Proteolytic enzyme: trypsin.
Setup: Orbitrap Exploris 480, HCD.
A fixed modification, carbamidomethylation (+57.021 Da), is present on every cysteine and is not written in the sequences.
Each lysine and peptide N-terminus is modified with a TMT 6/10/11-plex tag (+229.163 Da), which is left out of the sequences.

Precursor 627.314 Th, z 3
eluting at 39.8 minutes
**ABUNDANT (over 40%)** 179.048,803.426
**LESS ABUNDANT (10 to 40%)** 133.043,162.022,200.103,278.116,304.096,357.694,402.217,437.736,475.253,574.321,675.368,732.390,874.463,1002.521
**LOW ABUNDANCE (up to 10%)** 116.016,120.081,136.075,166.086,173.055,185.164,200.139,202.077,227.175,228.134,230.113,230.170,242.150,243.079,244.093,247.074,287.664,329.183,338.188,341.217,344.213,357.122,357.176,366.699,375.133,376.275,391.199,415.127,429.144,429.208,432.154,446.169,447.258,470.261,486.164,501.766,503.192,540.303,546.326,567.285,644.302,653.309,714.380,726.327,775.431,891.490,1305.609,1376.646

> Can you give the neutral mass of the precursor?
It comes to 1878.920 Da, via (m/z − 1.00728) × 3.

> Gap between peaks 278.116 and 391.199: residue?
A difference of 113.083 is observed; it matches leucine or isoleucine (L/I), residue mass 113.084.

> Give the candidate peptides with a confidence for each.
NMVTGAAQMDGAILVC
ID confidence: almost certain
Not ruled out: none in contention

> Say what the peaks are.
y1 (179.048), b6 (803.426), b5 (732.390), b7 (874.463), y2 (278.116), b3 (574.321), b8 (1002.521), immonium C(cam) (133.043), b2 (475.253), b4 (675.368), internal-AQ (200.103), internal-MDG (304.096), internal-VTGA (329.183), internal-DGA (244.093), internal-QMD (375.133), a6 (775.431), b1 (344.213), internal-DGAI (357.176), b12 (1376.646), intact tag (230.170), internal-GAI (242.150), internal-QMDG (432.154), y3 (391.199), a2 (447.258), internal-DG (173.055), b5-H2O (714.380), b11 (1305.609), internal-MD (247.074), internal-AQMD (446.169), internal-TGA (230.113), internal-IL (227.175), a3 (546.326)